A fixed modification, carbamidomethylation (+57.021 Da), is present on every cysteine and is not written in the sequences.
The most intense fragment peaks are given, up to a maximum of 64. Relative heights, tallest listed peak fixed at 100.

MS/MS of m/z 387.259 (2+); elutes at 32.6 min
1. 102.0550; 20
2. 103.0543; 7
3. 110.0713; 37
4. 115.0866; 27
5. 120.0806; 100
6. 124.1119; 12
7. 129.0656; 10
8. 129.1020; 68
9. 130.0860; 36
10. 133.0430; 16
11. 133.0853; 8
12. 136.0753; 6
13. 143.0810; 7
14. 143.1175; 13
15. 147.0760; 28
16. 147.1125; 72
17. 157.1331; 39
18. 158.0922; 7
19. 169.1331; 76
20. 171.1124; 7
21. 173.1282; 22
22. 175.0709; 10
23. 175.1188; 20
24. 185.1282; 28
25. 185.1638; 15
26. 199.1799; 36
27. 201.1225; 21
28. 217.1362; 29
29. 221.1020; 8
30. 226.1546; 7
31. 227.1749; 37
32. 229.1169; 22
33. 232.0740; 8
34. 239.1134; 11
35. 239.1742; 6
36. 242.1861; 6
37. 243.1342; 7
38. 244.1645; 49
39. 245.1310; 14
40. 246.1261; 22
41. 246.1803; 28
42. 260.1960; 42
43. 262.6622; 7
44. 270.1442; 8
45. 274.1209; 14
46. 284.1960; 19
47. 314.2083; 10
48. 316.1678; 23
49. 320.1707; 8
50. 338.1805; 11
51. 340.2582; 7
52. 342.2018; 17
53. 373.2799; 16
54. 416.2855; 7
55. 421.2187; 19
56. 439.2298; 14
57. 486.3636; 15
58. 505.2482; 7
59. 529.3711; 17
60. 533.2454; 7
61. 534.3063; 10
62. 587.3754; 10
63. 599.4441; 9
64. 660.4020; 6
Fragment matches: y_1-H2O = 129.1020 | y_1-NH3 = 130.0860 | a_2 = 147.0760 | y_1 = 147.1125 | b_2 = 175.0709 | y_2-H2O = 242.1861 | y_2 = 260.1960 | b_3-H2O = 270.1442 | y_3 = 373.2799 | y_4 = 486.3636 | y_5 = 599.4441
Possible sequences:
#1 SSILIIK - 95%
Modified residues: none | Molecular formula: C36H68N8O10 | Calculated mass: 772.5058 Da | Matched intensity: 24% | Bond coverage: 5 of 6 | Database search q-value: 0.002 | Neutral mass: 772.503 Da | Stretches of unproven order: none

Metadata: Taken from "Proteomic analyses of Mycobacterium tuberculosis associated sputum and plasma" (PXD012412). Species listed for the study: Mycobacterium tuberculosis and Homo sapiens. Recorded for this sample: extract: FASP tryptic digest. The peptides result from digestion with trypsin. Instrument used: Q Exactive. Fragmentation used: HCD.